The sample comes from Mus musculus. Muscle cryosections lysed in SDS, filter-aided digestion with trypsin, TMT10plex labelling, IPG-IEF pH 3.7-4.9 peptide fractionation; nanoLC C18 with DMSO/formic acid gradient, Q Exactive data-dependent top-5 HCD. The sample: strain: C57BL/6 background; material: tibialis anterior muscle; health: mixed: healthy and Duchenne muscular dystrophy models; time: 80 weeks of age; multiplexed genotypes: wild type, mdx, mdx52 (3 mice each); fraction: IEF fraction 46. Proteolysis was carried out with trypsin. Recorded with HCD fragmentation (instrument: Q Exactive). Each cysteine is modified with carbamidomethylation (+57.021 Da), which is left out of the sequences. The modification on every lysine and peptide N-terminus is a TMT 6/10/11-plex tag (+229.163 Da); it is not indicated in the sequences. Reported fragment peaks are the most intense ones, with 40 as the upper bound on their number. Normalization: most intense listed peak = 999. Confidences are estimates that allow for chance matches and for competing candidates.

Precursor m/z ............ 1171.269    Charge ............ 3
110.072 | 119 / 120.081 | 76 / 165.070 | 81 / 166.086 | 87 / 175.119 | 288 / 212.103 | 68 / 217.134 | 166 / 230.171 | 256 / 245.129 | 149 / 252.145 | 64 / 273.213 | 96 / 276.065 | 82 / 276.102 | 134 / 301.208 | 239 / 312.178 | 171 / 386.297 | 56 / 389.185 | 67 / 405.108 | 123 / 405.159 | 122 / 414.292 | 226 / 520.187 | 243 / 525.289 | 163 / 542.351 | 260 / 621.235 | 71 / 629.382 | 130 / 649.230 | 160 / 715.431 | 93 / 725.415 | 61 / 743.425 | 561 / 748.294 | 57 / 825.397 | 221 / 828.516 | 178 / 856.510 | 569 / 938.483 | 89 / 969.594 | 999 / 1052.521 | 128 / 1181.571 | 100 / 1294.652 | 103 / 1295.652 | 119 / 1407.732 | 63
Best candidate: ALQSNILPFCDEVM[+15.9949]QLLLENLGNENVHR [99%]
Formula: C149[13C]4H248N41[15N]O48S2
Theoretical neutral mass: 3510.7802 Da
Intensity explained: 95%
Cleavages seen: 16 of 27
Protein match: Importin subunit beta-1 (Kpnb1, P70168)
Location: 680-707
Species: Mus musculus
Neutral mass: 3510.785 Da
Residues whose order the peaks leave open: P8-L16, G22-E24, N25-V26
Peak identities: [(175.119, "y1"), (312.178, "y2"), (525.289, "y4"), (825.397, "y7"), (938.483, "y8"), (1052.521, "y9"), (1181.571, "y10"), (1294.652, "y11"), (1407.732, "y12"), (301.208, "b1"), (414.292, "b2"), (542.351, "b3"), (629.382, "b4"), (743.425, "b5"), (856.510, "b6"), (969.594, "b7"), (725.415, "b5-H2O"), (273.213, "a1"), (386.297, "a2"), (715.431, "a5"), (828.516, "a6"), (217.134, "int(PF-CO)"), (245.129, "int(PF)"), (276.065, "int(CD)"), (276.102, "int(M[+15.9949]Q)"), (389.185, "int(M[+15.9949]QL)"), (405.108, "int(CDE)"), (405.159, "int(PFC)"), (520.187, "int(PFCD)"), (649.230, "int(PFCDE)"), (748.294, "int(PFCDEV)"), (110.072, "immonium H"), (120.081, "immonium F"), (230.171, "cleaved tag"), (1295.652, "y11 iso1")]